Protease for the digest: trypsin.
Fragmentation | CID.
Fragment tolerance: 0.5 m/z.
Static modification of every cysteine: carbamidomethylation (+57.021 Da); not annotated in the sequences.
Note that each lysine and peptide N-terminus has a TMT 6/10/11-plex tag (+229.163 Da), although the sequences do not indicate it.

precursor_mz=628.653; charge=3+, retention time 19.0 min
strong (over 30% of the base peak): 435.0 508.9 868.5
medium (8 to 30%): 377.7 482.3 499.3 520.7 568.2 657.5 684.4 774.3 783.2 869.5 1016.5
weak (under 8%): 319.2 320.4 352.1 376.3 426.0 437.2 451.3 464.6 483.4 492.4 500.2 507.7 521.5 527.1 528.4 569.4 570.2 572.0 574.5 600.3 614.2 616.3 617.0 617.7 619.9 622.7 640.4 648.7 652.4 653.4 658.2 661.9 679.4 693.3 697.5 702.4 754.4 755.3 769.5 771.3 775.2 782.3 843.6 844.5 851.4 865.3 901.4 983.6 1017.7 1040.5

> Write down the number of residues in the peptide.
It has 15 residues.

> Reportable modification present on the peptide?
The answer is no.

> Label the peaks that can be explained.
b6²⁺ 508.9, y9 868.5, y9²⁺ 435.0, y5 or a2 499.3, b10-H2O²⁺ 684.4, b6 1016.5, y5-NH3 482.3, y9+i 869.5, y7 657.5, b6+i 1017.7, y8 771.3, y10 983.6, y10²⁺ 492.4, b4 754.4, y13²⁺ 679.4, b3 640.4, b5 901.4

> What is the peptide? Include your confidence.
{"CHLNFDPNSAPGVAR": "99%"}

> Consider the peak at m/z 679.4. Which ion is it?
What appears at m/z 679.4 is y13²⁺, namely the last 13 residues (LNFDPNSAPGVAR), charge 2+.